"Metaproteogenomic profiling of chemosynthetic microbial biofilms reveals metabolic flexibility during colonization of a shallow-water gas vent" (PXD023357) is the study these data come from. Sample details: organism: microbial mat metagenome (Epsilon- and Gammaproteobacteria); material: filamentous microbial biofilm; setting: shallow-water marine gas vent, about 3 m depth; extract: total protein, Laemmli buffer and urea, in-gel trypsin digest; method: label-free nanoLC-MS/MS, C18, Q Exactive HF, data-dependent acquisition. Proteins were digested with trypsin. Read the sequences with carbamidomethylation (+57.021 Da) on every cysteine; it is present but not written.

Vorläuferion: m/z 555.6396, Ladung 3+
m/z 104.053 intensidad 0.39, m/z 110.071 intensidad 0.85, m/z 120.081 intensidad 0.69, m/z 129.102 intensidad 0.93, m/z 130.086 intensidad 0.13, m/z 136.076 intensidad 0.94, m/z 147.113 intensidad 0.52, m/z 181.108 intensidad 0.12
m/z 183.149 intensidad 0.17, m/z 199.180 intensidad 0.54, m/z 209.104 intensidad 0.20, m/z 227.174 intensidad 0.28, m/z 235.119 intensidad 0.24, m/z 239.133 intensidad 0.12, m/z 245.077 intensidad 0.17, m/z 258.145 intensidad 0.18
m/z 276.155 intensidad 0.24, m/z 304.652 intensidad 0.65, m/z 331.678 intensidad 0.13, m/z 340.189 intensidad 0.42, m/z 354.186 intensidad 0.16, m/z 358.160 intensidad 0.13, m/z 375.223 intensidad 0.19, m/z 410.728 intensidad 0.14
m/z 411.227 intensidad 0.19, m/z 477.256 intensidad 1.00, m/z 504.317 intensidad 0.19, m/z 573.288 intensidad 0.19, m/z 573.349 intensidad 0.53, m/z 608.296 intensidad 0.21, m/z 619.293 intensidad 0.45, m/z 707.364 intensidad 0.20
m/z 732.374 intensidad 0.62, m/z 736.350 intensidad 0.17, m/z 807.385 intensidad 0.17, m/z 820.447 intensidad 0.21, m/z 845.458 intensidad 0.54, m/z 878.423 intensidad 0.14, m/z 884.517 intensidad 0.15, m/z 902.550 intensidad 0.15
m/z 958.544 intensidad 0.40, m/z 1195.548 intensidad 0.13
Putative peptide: KNPHMVLLLDEVEK [0.99]
Modified residues: none | Elemental formula: C74H125N19O22S | Calculated mass: 1663.8967 Da | Error: +0.1 ppm | Explained intensity: 67% | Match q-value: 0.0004 | Observed mass: 1663.897 Da | Order not fixed by the main ion series: K1-H4, D10-E11
Fragment ions:
* 104.053 = imm. M
* 110.071 = imm. H
* 129.102 = y1-H2O
* 130.086 = y1-NH3
* 147.113 = y1
* 199.180 = internal LL-CO
* 227.174 = internal LL
* 235.119 = internal PH
* 239.133 = b4^2
* 245.077 = internal DE
* 258.145 = y2-H2O
* 276.155 = y2
* 304.652 = b5^2
* 354.186 = b6^2
* 358.160 = internal LDE
* 375.223 = y3
* 410.728 = b7^2
* 477.256 = b4
* 608.296 = b5
* 619.293 = y5
* 707.364 = b6
* 732.374 = y6
* 820.447 = b7
* 845.458 = y7
* 958.544 = y8